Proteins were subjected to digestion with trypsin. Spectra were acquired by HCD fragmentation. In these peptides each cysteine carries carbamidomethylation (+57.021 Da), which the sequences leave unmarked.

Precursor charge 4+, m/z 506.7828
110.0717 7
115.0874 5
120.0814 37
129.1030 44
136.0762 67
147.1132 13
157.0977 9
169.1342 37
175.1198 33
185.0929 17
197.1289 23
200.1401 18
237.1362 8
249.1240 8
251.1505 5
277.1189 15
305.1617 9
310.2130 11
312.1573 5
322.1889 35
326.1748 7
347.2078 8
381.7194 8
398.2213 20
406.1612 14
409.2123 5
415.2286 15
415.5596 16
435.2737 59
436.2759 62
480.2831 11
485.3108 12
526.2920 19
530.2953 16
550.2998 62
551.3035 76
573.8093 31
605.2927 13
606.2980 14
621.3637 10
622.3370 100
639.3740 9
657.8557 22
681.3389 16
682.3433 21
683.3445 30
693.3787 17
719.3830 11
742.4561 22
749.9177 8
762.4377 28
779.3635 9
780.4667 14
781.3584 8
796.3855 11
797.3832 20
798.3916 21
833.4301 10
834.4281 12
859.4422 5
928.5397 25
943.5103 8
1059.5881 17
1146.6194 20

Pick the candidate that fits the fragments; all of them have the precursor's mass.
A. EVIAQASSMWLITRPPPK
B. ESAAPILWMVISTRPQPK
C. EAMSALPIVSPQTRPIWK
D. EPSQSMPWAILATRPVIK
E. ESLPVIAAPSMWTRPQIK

E fits best. Matches (b and y ions) = 1 for A, 1 for B, 2 for C, 2 for D and 15 for E.

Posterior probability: 99%
Fragment ions: y_1-H2O = 129.10, y_1 = 147.11, LPV internal = 310.21, b_3-H2O = 312.16, b_4-H2O = 409.21, y_10 3+ = 415.23, y_10 3+ M+1 = 415.56, y_4 = 485.31, b_5 = 526.29, y_8 2+ = 530.30, y_9 2+ = 573.81, b_6-H2O = 621.36, y_10 2+ = 622.34, b_6 = 639.37, y_11 2+ = 657.86, y_12 2+ = 693.38, y_6 = 742.46, y_13 2+ = 749.92, y_7 = 928.54, y_8 = 1059.59, y_9 = 1146.62